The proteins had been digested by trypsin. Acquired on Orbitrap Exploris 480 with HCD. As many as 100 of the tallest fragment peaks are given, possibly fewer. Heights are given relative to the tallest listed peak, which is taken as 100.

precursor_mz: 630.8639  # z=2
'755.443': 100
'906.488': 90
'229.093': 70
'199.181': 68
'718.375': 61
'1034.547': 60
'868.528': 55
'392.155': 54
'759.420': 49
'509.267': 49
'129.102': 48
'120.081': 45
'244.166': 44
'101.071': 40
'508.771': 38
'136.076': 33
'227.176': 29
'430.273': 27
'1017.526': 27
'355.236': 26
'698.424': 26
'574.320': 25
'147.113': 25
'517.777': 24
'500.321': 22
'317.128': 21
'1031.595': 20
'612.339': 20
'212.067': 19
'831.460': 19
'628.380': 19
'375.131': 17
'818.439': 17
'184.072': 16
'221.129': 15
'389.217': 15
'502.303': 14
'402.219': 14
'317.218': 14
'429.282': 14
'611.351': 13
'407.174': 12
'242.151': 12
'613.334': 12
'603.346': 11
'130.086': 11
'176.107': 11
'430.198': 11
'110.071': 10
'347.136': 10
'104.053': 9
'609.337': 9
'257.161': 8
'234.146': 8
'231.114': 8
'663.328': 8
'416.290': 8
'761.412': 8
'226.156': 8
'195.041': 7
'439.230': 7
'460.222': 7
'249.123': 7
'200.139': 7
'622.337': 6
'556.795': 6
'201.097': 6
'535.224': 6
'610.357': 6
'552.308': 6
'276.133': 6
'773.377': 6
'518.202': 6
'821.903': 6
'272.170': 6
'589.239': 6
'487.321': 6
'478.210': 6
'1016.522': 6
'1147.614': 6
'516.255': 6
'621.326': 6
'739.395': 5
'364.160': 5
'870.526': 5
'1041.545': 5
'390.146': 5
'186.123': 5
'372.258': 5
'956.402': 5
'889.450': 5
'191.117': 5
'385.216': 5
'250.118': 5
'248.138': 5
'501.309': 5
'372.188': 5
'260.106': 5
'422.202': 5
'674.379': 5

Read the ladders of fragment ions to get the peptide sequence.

The 2+ precursor at m/z 630.8639 corresponds to a neutral mass of 1259.713 Da.

For the y series, read from the C-terminus and start from water plus a proton (19.018):
y1 147.113: +128.095 = K
y2 244.166: +97.053 = P
y3 372.258: +128.092 = K
y4 429.282: +57.024 = G
y5 500.321: +71.039 = A
y6 628.380: +128.059 = Q
y7 759.420: +131.040 = M
y8 906.488: +147.068 = F
y9 1034.547: +128.059 = Q
Going from the last y ion to the whole peptide (MH+): 226.17 = a mass that would fit L/I + L/I

The b ions, taken from the N-terminus, build up from a proton (1.007):
b2 227.176: +226.169 = a mass that would fit L/I + L/I
b3 355.236: +128.060 = Q
b4 502.303: +147.067 = F

From these steps alone: [226.169 Da]QFMQAGKPK.

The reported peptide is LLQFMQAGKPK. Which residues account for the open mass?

- LL: calculated 226.168, observed 226.169
Peptide mass: 1259.706 Da (calculated).

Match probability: 99%
Ion assignments: 101.071 Q immonium | 104.053 M immonium | 120.081 F immonium | 129.102 y1-H2O | 130.086 y1-NH3 | 147.113 y1 | 199.181 a2 | 226.156 y2-H2O | 227.176 b2 | 242.151 y5-NH3++ | 244.166 y2 | 257.161 int(AGK) | 355.236 b3 | 372.258 y3 | 389.217 int(LQF) | 407.174 int(QFM) | 429.282 y4 | 478.210 int(FMQA) | 500.321 y5 | 502.303 b4 | 509.267 y9-NH3++ | 517.777 y9++ | 574.320 y10++ | 611.351 y6-NH3 | 628.380 y6 | 759.420 y7 | 906.488 y8 | 1017.526 y9-NH3 | 1034.547 y9